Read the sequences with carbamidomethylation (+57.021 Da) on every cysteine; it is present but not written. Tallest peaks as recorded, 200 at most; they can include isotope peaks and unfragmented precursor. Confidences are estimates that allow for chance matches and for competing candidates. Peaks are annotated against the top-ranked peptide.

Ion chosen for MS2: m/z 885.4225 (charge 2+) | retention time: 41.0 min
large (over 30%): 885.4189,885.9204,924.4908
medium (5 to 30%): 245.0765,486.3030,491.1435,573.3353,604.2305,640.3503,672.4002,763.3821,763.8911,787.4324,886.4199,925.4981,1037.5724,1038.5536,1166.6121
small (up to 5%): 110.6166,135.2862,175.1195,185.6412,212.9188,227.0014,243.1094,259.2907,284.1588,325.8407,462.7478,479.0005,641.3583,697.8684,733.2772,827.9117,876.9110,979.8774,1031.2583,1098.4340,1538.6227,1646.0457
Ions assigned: 175.1195 y1, 486.3030 y4, 573.3353 y5, 672.4002 y6, 787.4324 y7, 924.4908 y8, 462.7478 y8^2, 1037.5724 y9, 1166.6121 y10, 640.3503 y11^2, 697.8684 y12^2, 763.3821 y13^2, 827.9117 y14^2, 245.0765 b2, 491.1435 b4, 604.2305 b5, 733.2772 b6, 1098.4340 b9, 876.9110 prec-NH3^2, 885.4189 prec^2, 284.1588 VSP internal, 885.9204 prec^2 13C, 886.4199 prec^2 13C2, 925.4981 y8 13C
Call: DEMDIELHDVSPITR
Match probability: 99%
Mods: none | Chemical formula: C74H120N20O28S | Calculated monoisotopic mass: 1768.8302 Da | Mass error: +0.2 ppm | Bond coverage: 12 of 14 | From protein: Transient receptor potential cation channel subfamily M member 8 (TRPM8, Q7Z2W7) | Location: 544-558 | Taxon: Homo sapiens

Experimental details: The biological material was derived from Homo sapiens. The protease here was trypsin. Precursor fragmentation: HCD.